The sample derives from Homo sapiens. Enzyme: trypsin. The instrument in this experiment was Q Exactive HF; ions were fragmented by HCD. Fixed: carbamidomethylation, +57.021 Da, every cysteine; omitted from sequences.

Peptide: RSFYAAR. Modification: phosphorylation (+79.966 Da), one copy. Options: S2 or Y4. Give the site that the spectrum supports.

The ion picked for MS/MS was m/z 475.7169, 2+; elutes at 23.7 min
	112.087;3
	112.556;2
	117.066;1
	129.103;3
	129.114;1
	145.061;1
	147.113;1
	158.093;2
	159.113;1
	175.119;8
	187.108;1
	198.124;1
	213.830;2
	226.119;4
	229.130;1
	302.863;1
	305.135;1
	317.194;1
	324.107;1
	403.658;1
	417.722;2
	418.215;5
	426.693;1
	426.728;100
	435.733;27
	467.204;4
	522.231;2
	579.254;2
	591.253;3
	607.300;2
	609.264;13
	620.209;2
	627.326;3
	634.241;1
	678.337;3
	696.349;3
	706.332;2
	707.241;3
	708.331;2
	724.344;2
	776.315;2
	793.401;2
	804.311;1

The modification is on S2: RS[+79.9663]FYAAR. Take b2 at 324.107 and y5 at 627.326: this evidence fits S2 and not Y4.

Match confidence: 0.99
Marked peaks:
- imm(R-NH3), 112.087
- a1, 129.114
- y1-NH3, 158.093
- y1, 175.119
- y2-NH3, 229.130
- y3, 317.194
- b2, 324.107
- prec-H3PO4++, 426.728
- prec-NH3++, 467.204
- b5-H3PO4, 607.300
- y5, 627.326
- b4, 634.241
- b6-H3PO4, 678.337
- y6-H3PO4, 696.349
- b6, 776.315